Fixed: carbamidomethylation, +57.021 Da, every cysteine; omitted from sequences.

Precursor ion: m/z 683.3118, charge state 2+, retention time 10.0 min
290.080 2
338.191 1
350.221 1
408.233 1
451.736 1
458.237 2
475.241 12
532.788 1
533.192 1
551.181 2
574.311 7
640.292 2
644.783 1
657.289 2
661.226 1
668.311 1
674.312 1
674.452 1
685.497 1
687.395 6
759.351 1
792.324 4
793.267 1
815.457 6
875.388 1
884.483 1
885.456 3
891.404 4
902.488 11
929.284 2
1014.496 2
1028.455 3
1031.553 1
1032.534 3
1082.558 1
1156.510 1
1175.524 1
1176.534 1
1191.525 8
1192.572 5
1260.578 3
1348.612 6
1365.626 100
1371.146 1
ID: SSCQ(deam)SQLVHYR - confident, 98%
Chemical formula: C56H88N18O20S
Intensity explained: 80%
Cleavages seen: 7 of 10
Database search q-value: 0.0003
Protein match: Secreted protein (AM587_10004158, W2K8J4)
Order not fixed by the main ion series: S1-Q4
Ion assignments: 350.221 -> internal LVH | 408.233 -> y6++ | 475.241 -> y3+ | 551.181 -> b5+ | 574.311 -> y4+ | 661.226 -> b6-H2O+ | 674.312 -> precursor-H2O++ | 687.395 -> y5+ | 792.324 -> b7+ | 815.457 -> y6+ | 884.483 -> y7-H2O+ | 885.456 -> y7-NH3+ | 891.404 -> b8+ | 902.488 -> y7+ | 1014.496 -> y8-NH3+ | 1028.455 -> b9+ | 1191.525 -> b10+ | 1260.578 -> y10-H2O+ | 1365.626 -> precursor+

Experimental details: The sample is from Phytophthora nicotianae. Conditions of this sample: material: zoospore flagella membrane fraction; time: zoospore stage; medium: V8 liquid medium, then 2% water agar for 7 days, zoospores released in water; extract: membrane-enriched (Mem-PER), SDS-PAGE gel band in-gel tryptic digest. Digestion: trypsin. The mass spectrometer used for acquisition was timsTOF Pro.